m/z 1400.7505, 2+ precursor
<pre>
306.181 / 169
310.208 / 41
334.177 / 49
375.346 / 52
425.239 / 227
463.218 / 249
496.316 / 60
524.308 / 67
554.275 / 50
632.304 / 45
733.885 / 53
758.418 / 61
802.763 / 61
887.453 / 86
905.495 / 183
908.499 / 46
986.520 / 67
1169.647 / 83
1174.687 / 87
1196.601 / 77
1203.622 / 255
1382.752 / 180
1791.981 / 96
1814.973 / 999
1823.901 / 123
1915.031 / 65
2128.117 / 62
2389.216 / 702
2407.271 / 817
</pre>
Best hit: (+57.02)-YIEPIVDVPC(+57.02)GNIVGLVGVDQFLVK
Assignment confidence: 35%
Observed mass: 2799.486 Da
Fragment matches:
* 1174.687 = y11
* 1814.973 = y17
* 1169.647 = y22²⁺
* 334.177 = b2
* 463.218 = b3
* 887.453 = b7
* 986.520 = b8
* 306.181 = a2
* 425.239 = PIVD internal
* 524.308 = PIVDV internal

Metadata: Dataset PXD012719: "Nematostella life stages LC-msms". The sample originates from Nematostella vectensis. The study compares proteomes, especially toxin abundances, across life stages of the sea anemone Nematostella vectensis. Unfertilized eggs (4 replicates) were re-run separately from other stages to avoid carry-over of abundant adult toxins, and one adult female sample was re-run for comparability with the earlier dataset. The digesting enzyme was trypsin. Acquired on Q Exactive. The peak lists were processed by MaxQuant, which moves fragments of known charge to their 1+ m/z.